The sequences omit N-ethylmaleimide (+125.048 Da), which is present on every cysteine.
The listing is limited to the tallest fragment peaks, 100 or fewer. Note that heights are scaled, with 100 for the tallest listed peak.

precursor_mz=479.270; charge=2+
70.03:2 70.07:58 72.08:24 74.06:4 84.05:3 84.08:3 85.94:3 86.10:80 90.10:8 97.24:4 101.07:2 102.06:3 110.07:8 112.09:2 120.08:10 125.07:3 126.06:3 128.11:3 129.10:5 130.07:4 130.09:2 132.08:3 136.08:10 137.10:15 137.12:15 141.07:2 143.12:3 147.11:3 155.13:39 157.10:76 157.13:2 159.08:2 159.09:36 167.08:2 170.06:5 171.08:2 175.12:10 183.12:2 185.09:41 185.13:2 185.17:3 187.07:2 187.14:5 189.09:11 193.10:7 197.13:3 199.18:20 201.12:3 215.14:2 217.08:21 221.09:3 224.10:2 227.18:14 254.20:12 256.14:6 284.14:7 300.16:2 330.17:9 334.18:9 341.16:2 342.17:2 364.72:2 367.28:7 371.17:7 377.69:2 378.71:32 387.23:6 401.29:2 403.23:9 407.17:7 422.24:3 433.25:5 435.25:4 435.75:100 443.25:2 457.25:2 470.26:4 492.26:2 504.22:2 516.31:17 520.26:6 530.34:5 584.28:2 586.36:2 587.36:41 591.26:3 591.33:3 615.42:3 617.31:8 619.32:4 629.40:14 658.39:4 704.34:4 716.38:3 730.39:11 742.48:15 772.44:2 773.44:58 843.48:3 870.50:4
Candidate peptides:
  SPWGYLVK(+8.01) | confident, 99%
Calculated monoisotopic mass: 956.5211 Da
Explained intensity: 69%
Bond coverage: 7 of 7
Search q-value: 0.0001
Protein: Asparagine--tRNA ligase, cytoplasmic (AsnRS, Q9V434)
Protein's organism: Drosophila melanogaster
Measured neutral mass: 956.525 Da
Order taken from the database: none
Ion assignments: imm P = 70.07, imm V = 72.08, imm L/I = 86.10, imm Y = 136.08, y1-18 = 137.12, y1 = 155.13, a2 = 157.10, imm W = 159.09, b2-18 = 167.08, b2 = 185.09, internal GY-28 = 193.10, internal GY = 221.09, y2 = 254.20, internal PW-28 = 256.14, internal PW = 284.14, internal GYL = 334.18, internal PWG = 341.16, y3 = 367.28, b3 = 371.17, y6-17^2 = 378.71, y6^2 = 387.23, internal WGY = 407.17, internal GYLV = 433.25, y7^2 = 435.75, precursor-18^2 = 470.26, internal PWGY = 504.22, internal WGYL = 520.26, y4 = 530.34, y5 = 587.36, b5 = 591.26, internal PWGYL = 617.31, b6 = 704.34, internal PWGYLV = 716.38, y6 = 773.44, y7 = 870.50

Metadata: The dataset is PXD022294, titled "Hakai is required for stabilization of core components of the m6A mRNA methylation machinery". Biological source: Drosophila melanogaster. Experimental condition: strain: S2R+; material: cells; silac mix: Hakai knockdown (heavy) vs lacZ control knockdown (light), forward. The peptides come from proteins digested with trypsin. Instrument: Q Exactive Plus (fragmentation by HCD).